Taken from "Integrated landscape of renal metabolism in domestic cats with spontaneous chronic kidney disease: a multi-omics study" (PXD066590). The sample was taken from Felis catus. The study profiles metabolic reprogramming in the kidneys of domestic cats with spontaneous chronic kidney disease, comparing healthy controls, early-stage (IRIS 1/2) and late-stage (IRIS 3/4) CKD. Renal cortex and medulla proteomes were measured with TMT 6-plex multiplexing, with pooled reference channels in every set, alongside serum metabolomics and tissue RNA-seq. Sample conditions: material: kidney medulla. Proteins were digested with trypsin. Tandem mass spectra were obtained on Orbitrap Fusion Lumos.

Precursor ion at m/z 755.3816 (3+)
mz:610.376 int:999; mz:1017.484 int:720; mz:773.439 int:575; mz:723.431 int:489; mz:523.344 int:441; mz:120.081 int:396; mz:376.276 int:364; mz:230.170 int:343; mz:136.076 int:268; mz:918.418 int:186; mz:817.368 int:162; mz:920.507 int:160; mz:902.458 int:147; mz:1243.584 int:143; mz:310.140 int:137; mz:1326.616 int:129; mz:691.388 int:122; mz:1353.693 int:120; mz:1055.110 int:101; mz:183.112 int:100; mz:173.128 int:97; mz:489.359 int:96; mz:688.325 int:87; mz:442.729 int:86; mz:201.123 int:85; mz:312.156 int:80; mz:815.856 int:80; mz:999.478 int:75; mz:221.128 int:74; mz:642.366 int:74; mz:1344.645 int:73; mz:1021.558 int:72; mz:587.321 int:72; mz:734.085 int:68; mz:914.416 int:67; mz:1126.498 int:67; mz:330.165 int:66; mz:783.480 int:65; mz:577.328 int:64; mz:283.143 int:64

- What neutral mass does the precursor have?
  2263.123 Da, the result of (m/z minus 1.00728) times 3.

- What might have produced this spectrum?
  VTEVTRTDDPETFYSFK(tmt) - 99%

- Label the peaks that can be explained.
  [(120.081, "F immonium"), (136.076, "Y immonium"), (173.128, "a(2)"), (183.112, "b(2)-H2O"), (201.123, "b(2)"), (230.170, "cleaved tag"), (312.156, "b(3)-H2O"), (330.165, "b(3)"), (376.276, "y(1)"), (442.729, "b(8)-H2O^2"), (523.344, "y(2)"), (610.376, "y(3)"), (773.439, "y(4)"), (902.458, "b(8)"), (920.507, "y(5)"), (999.478, "b(9)-H2O"), (1017.484, "b(9)"), (1021.558, "y(6)"), (1243.584, "b(11)"), (1326.616, "b(12)-H2O")]

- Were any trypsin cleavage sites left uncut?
  1 missed: after R6.

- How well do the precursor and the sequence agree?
  m/z (calc) = 755.3810; error = +0.8 ppm.

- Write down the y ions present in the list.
  y1, y2, y3, y4, y5 and y6.